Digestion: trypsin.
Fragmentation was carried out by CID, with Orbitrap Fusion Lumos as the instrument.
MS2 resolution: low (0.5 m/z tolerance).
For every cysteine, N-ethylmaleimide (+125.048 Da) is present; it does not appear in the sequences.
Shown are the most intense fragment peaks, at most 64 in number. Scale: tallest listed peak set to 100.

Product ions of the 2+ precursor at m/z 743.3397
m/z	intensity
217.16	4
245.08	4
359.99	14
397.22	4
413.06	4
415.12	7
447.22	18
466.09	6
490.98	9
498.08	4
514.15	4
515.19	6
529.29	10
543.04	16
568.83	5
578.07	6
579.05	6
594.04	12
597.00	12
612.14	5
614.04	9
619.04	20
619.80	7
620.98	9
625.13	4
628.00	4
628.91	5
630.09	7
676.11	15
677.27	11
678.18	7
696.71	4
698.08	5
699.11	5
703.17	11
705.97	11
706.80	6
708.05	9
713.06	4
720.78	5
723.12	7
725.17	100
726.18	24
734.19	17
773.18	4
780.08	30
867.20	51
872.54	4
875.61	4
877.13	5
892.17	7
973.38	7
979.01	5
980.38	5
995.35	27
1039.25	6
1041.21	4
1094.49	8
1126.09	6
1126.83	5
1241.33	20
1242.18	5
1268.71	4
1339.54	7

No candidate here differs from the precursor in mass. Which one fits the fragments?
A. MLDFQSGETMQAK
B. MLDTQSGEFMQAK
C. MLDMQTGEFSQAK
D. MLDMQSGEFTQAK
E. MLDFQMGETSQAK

D = MLDMQSGEFTQAK. Matches (b and y ions) = 10 for A, 9 for B, 14 for C, 20 for D and 10 for E.

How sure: secure
Peak labels:
* 447.22 = y4
* 594.04 = y5
* 723.12 = y6
* 780.08 = y7
* 867.20 = y8
* 995.35 = y9
* 498.08 = y9²⁺
* 1241.33 = y11
* 620.98 = y11²⁺
* 245.08 = b2
* 359.99 = b3
* 490.98 = b4
* 619.04 = b5
* 705.97 = b6
* 892.17 = b8
* 1039.25 = b9
* 1339.54 = b12
* 734.19 = precursor-H2O²⁺
* 706.80 = b6+i
* 1242.18 = y11+i